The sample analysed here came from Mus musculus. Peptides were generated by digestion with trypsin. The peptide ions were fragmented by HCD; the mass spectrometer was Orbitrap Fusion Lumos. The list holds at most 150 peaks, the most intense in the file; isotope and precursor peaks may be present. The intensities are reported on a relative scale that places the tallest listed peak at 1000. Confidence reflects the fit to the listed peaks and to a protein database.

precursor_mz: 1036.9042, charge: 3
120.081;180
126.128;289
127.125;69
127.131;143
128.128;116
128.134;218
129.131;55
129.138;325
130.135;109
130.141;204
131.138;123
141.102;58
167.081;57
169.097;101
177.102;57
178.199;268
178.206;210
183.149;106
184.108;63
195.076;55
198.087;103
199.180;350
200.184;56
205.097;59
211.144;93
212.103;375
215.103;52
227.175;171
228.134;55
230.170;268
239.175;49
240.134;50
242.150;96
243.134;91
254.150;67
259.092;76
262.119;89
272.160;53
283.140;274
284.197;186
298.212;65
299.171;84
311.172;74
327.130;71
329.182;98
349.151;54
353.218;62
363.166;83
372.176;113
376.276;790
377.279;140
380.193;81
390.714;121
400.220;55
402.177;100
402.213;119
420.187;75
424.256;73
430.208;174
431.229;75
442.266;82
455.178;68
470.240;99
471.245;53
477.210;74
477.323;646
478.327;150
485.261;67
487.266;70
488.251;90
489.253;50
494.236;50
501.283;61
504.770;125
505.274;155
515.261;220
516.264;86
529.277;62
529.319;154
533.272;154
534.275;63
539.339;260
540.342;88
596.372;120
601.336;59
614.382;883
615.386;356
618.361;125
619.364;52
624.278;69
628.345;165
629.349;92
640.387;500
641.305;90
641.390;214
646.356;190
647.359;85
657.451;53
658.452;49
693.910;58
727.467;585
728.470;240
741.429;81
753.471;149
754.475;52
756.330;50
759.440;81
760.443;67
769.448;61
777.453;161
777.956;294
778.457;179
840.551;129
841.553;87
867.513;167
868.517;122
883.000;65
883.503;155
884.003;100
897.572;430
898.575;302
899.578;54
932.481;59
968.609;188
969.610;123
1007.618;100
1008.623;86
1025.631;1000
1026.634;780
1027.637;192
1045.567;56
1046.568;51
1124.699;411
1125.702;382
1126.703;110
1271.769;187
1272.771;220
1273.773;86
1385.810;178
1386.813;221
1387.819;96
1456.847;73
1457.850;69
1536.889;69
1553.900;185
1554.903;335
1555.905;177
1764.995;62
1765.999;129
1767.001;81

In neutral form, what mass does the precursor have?
Mass (neutral) 3107.691 Da, computed as (m/z − 1.00728) × 3.

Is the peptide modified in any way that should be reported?
Reportable modification: yes; a TMT 6/10/11-plex tag on K28.

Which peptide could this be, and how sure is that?
IIGFGSALLEEVDPNPANFVGAGIIHTK(tmt) (99%)

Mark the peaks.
[(376.276, "y1"), (477.323, "y2"), (614.382, "y3"), (727.467, "y4"), (840.551, "y5"), (897.572, "y6"), (968.609, "y7"), (1025.631, "y8"), (1124.699, "y9"), (1271.769, "y10"), (1385.810, "y11"), (1456.847, "y12"), (1553.900, "y13"), (777.453, "y13++"), (1764.995, "y15"), (883.000, "y15++"), (227.175, "b2"), (284.197, "b3"), (646.356, "b7"), (759.440, "b8"), (596.372, "y3-H2O"), (1007.618, "y8-H2O"), (1045.567, "y18-H2O++"), (628.345, "b7-H2O"), (741.429, "b8-H2O"), (199.180, "a2"), (618.361, "a7"), (141.102, "internal-PA-CO"), (169.097, "internal-PA"), (177.102, "internal-GF-CO"), (184.108, "internal-PN-CO"), (205.097, "internal-GF"), (212.103, "internal-PN"), (215.103, "internal-VD"), (228.134, "internal-VGA"), (242.150, "internal-AGI"), (243.134, "internal-LE"), (254.150, "internal-SAL-H2O"), (259.092, "internal-EE"), (262.119, "internal-NF"), (272.160, "internal-SAL"), (283.140, "internal-NPA"), (298.212, "internal-ALL"), (299.171, "internal-GAGI"), (327.130, "internal-DPN"), (329.182, "internal-GSAL"), (349.151, "internal-GFGS"), (363.166, "internal-FGSA"), (372.176, "internal-LEE"), (380.193, "internal-PNPA"), (430.208, "internal-PANF"), (471.245, "internal-LEEV"), (485.261, "internal-LLEE"), (494.236, "internal-PNPAN"), (529.277, "internal-PANFV"), (641.305, "internal-PNPANF"), (120.081, "imm F"), (230.170, "cleaved tag"), (126.128, "reporter ion"), (127.125, "reporter ion"), (127.131, "reporter ion"), (128.128, "reporter ion"), (128.134, "reporter ion"), (129.131, "reporter ion"), (129.138, "reporter ion"), (130.135, "reporter ion"), (130.141, "reporter ion"), (131.138, "reporter ion"), (200.184, "a2 iso1"), (377.279, "y1 iso1"), (478.327, "y2 iso1"), (615.386, "y3 iso1"), (619.364, "a7 iso1"), (629.349, "b7-H2O iso1"), (647.359, "b7 iso1"), (728.470, "y4 iso1"), (760.443, "b8 iso1"), (777.956, "y13++ iso1"), (778.457, "y13++ iso2"), (841.553, "y5 iso1"), (898.575, "y6 iso1"), (899.578, "y6 iso2"), (969.610, "y7 iso1"), (1008.623, "y8-H2O iso1"), (1026.634, "y8 iso1"), (1027.637, "y8 iso2"), (1125.702, "y9 iso1"), (1126.703, "y9 iso2"), (1272.771, "y10 iso1"), (1273.773, "y10 iso2"), (1386.813, "y11 iso1"), (1387.819, "y11 iso2"), (1457.850, "y12 iso1"), (1554.903, "y13 iso1"), (1555.905, "y13 iso2"), (1765.999, "y15 iso1"), (1767.001, "y15 iso2")]

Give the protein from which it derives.
AP-2 complex subunit alpha-2 (Ap2a2, P17427), residues 869 to 896.

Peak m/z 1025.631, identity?
m/z 1025.631 represents y8, namely the last 8 residues (GAGIIHTK), charge 1+.